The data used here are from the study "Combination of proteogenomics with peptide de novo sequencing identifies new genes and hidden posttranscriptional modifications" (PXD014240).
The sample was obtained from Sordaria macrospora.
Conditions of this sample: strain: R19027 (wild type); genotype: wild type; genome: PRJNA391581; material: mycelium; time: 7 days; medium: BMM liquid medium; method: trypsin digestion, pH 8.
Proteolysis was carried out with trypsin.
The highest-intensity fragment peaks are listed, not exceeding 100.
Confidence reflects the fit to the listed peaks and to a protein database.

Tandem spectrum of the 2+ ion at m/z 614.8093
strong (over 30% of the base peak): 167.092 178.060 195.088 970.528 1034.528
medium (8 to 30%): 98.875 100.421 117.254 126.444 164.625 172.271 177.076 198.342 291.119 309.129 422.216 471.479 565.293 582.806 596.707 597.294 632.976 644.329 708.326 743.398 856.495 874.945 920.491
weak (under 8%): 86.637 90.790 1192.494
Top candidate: GHNLVEEM(ox)RK (very likely, 90%)
Formula: C50H85N17O17S
Mass error: +0.8 ppm
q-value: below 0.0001
Species: Sordaria macrospora
Observed mass: 1227.604 Da
Fragment annotation: a2 (167.092); b2-H2O (177.076); b2 (195.088); b3-H2O (291.119); b3 (309.129); b4 (422.216); parent-CH4SO++ (582.806); y5 (708.326); y7 (920.491); y8-CH4SO (970.528); y8 (1034.528)